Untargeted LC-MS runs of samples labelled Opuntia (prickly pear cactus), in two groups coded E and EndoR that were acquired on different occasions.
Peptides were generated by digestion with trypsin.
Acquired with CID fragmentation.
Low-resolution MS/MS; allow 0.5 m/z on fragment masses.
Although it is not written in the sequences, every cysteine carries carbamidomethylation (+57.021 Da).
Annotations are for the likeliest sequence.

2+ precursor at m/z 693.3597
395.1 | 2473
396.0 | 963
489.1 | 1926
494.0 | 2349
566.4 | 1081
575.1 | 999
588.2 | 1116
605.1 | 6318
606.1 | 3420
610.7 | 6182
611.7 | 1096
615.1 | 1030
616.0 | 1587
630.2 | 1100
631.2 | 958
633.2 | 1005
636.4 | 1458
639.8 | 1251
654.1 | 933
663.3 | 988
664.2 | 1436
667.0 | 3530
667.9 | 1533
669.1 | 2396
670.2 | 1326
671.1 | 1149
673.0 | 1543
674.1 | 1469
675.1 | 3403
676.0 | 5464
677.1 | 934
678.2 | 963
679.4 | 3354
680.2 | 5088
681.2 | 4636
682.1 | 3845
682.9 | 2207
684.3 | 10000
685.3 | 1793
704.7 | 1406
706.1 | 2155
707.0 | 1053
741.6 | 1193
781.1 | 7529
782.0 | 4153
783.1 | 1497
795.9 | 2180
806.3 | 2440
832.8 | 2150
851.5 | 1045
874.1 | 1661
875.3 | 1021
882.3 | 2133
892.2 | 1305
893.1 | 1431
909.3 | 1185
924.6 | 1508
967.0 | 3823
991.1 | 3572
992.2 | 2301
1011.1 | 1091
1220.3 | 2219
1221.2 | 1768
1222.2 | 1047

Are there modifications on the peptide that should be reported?
Negative.

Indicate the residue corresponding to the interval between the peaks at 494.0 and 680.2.
Delta = 186.2; match: tryptophan (W) (residue mass 186.1).

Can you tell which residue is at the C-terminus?
F, that is, phenylalanine.

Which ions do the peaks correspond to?
| m/z | ion |
|---|---|
| 395.1 | y(4) |
| 494.0 | y(5) |
| 680.2 | y(6) |
| 781.1 | y(7) |
| 909.3 | y(9) |
| 605.1 | b(6) |
| 706.1 | b(7) |
| 892.2 | b(8) |
| 991.1 | b(9) |
| 1220.3 | b(12) |
| 874.1 | b(8)-H2O |
| 684.3 | parent-H2O++ |
| 707.0 | b(7) M+1 |
| 782.0 | y(7) M+1 |
| 875.3 | b(8)-H2O M+1 |
| 992.2 | b(9) M+1 |
| 1221.2 | b(12) M+1 |

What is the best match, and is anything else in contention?
YVLTGATWVTGAF
Est. probability: 0.99

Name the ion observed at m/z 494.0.
That's y(5) at m/z 494.0, in other words the last 5 residues (VTGAF), charge 1+.

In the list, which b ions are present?
b6, b7, b8, b9 and b12.